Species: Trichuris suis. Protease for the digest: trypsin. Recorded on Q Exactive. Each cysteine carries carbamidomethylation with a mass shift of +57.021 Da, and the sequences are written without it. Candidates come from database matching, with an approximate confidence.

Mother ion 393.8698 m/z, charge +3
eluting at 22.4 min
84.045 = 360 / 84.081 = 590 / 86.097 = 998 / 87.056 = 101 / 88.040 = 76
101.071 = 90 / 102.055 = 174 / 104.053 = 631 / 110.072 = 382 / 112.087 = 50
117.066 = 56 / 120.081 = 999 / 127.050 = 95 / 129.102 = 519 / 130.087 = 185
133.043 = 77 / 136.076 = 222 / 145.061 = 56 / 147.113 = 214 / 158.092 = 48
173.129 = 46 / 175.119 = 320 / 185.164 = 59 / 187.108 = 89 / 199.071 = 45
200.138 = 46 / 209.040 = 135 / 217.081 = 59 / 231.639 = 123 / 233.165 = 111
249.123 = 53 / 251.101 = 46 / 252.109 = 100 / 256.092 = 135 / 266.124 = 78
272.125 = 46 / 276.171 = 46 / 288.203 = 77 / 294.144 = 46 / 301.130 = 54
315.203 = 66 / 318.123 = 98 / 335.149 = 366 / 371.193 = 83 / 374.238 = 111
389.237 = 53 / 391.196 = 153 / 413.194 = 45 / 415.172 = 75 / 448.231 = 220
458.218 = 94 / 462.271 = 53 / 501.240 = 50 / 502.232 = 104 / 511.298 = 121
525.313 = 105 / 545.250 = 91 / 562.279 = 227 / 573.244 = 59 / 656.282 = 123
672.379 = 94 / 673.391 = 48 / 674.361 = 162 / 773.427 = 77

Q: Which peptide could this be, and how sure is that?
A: FKDVQNLCR - 0.98

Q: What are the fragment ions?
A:
175.12: y1
335.15: y2
448.23: y3
562.28: y4
276.17: b2
391.20: b3
158.09: y1-17
318.12: y2-17
545.25: y4-17
84.05: Imm-Q-17
84.08: Imm-K-17
86.10: Imm-L/I
87.06: Imm-N
88.04: Imm-D
101.07: Imm-Q
112.09: Imm-R-17
120.08: Imm-F
133.04: Imm-C(cam)
Probable co-eluting peptide: MGSEVYHNLK, charge 3, m/z 393.19; its peaks: y1 147.11, y3 374.24, y4 511.30, y5 674.36, y6 773.43